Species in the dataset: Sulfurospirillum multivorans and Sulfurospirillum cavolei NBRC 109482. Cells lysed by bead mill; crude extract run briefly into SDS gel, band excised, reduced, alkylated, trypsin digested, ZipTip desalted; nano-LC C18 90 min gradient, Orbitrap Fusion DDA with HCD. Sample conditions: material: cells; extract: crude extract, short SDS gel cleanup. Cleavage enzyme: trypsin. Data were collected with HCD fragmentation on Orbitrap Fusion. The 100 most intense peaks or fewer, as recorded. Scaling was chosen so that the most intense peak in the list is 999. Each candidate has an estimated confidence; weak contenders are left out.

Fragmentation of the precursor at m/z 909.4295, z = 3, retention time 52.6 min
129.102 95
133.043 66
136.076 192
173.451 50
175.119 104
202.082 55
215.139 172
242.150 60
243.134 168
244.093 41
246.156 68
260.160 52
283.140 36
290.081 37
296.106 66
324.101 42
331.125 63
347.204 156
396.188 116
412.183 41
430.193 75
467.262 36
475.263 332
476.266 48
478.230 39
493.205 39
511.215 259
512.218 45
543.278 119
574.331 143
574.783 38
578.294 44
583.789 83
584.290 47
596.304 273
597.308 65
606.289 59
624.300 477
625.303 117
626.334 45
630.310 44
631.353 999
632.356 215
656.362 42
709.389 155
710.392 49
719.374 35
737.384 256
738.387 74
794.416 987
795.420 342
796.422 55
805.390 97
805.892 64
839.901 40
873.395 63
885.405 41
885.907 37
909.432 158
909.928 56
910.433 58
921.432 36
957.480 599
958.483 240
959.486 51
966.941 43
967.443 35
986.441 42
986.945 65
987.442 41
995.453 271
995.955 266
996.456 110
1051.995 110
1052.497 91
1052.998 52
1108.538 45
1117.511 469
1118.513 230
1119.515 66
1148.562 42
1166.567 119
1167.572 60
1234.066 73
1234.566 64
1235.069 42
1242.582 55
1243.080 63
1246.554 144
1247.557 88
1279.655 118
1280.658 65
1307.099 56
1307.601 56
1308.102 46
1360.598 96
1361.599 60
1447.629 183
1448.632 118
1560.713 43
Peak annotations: y1 +R 175.119, y2 +A 246.156, y3 +T 347.204, y4 +Q 475.263, y5 +V 574.331, y6 +G 631.353, y8 +YY 957.480, y9 +C(+57.02) 1117.511, y10 +E 1246.554, y11 +N 1360.598, y12 +S 1447.629, y13 +I 1560.713, y17 2+ 995.453, y18 2+ +I 1051.995, y19 2+ +L 1108.538, y21 2+ +H(+15.99)D 1242.582, y22 2+ +E 1307.099, b2 +IE 243.134, b3 +H(+15.99) 396.188, b4 +D 511.215, b5 +L 624.300, b6 +I 737.384, b10 1166.567, b10 2+ 583.789, b11 +I 1279.655, b14 2+ +SNE 805.390, b15 2+ +C(+57.02) 885.405, b16 2+ +Y 966.941, y17-H2O 2+ 986.441, y17-NH3 2+ 986.945, y21-NH3 2+ 1234.066, b4-H2O 493.205, b5-H2O 606.289, b6-H2O 719.374, b10-H2O 1148.562, b10-H2O 2+ 574.783, a2 215.139, a5 596.304, a6 709.389, precursor 3+ 909.432, int. SN 202.082, int. NE 244.093, int. EC(+57.02) 290.081, int. C(+57.02)Y-CO 296.106, int. C(+57.02)Y 324.101, int. SNE 331.125, int. GDKE 430.193, immonium C(cam) 133.043, immonium Y 136.076, y4 isotope 476.266, b4 isotope 512.218, b10 2+ isotope 584.290, a5 isotope 597.308, b5 isotope 625.303, y6 isotope 632.356, a6 isotope 710.392, b6 isotope 738.387, b14 2+ isotope 805.892, b15 2+ isotope 885.907, y8 isotope 958.483, y8 2nd isotope 959.486, b16 2+ isotope 967.443, y17-NH3 2+ isotope 987.442, y17 2+ isotope 995.955, y17 2+ 2nd isotope 996.456, y18 2+ isotope 1052.497, y18 2+ 2nd isotope 1052.998, y9 isotope 1118.513, y9 2nd isotope 1119.515, b10 isotope 1167.572, y21-NH3 2+ isotope 1234.566, y21-NH3 2+ 2nd isotope 1235.069, y21 2+ isotope 1243.080, y10 isotope 1247.557, b11 isotope 1280.658, y22 2+ isotope 1307.601, y22 2+ 2nd isotope 1308.102, y11 isotope 1361.599, y12 isotope 1448.632
Sequence: IEH(+15.99)DLIGDKEISNEC(+57.02)YYGVQTAR (90%)
Modifications: oxidation on H3 and carbamidomethylation on C15; Mass error: +0.5 ppm; Share of listed intensity explained: 81%; Backbone bonds with an ion: 19 of 22; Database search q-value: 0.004; Protein match: Aspartate ammonia-lyase (aspA2, A0AA86E0R0); Protein positions: 5-27; Species: Sulfurospirillum multivorans; Observed mass: 2725.267 Da; Residues the ladder does not order: G7-E10